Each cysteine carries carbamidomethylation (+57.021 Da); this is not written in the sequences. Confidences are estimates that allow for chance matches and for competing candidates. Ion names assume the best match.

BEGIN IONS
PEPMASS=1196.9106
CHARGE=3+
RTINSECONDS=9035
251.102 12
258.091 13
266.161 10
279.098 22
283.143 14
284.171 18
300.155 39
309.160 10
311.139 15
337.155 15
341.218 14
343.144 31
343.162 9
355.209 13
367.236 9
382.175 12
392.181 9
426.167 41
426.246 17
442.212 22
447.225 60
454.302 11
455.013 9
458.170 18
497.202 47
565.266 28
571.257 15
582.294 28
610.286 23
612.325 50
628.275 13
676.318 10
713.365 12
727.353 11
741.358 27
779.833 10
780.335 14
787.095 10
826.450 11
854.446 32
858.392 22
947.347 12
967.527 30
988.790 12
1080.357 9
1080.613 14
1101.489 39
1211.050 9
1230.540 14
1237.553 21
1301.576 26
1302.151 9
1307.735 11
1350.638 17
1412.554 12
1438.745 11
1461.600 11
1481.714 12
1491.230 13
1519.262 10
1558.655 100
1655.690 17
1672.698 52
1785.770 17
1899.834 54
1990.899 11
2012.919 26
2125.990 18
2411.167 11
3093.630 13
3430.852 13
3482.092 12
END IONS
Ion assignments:
284.171: y(2)+
355.209: y(3)+
426.246: y(4)+
612.325: y(5)+
727.353: y(6)+
858.392: y(7)+
1101.489: y(9)+
1230.540: y(10)+
1301.576: y(11)+
1461.600: y(12)+
1558.655: y(13)+
779.833: y(13)++
1672.698: y(14)+
1785.770: y(15)+
1899.834: y(16)+
2012.919: y(17)+
2125.990: y(18)+
447.225: b(4)+
610.286: b(5)+
1237.553: b(11)+
1350.638: b(12)+
266.161: y(2)-H2O+
1481.714: y(26)-NH3++
582.294: a(5)+
251.102: int(DY-CO)
258.091: int(PC)
279.098: int(DY)
300.155: int(ALD)
341.218: int(LIN)
343.144: int(PNM)
392.181: int(LDY)
442.212: int(PNMV)
454.302: int(LLIN)
458.170: int(PCAE)
571.257: int(PNMVE)
628.275: int(PNMVEG)
780.335: y(13)++ isotope
Proposed sequence: FALDYPNMVEGLLLININPCAEGWMDWAAHK (prob. 99%)
Mods: only the fixed ones; Elemental formula: C164H242N40O45S3; Calculated mass: 3587.7040 Da; Cleavages seen: 20 of 30; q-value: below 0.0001; Protein: N-myc downstream regulated 1a (ndrg1a, A0A8C4I191); Precursor neutral mass: 3587.710 Da; Order not fixed by the main ion series: F1-D4, P6-G11, G23-W24, H30-K31

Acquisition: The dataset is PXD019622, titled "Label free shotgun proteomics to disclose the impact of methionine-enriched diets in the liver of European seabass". The material is from Dicentrarchus labrax. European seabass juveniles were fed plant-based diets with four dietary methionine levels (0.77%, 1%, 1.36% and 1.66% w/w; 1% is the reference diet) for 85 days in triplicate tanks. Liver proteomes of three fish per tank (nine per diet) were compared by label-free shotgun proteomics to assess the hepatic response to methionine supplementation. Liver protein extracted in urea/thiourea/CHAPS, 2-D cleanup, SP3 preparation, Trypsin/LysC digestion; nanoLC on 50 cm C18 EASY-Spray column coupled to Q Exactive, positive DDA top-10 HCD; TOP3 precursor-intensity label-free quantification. Conditions of this sample: material: liver; time: 85 days of feeding. Digestion enzyme: trypsin. The instrument in this experiment was Q Exactive.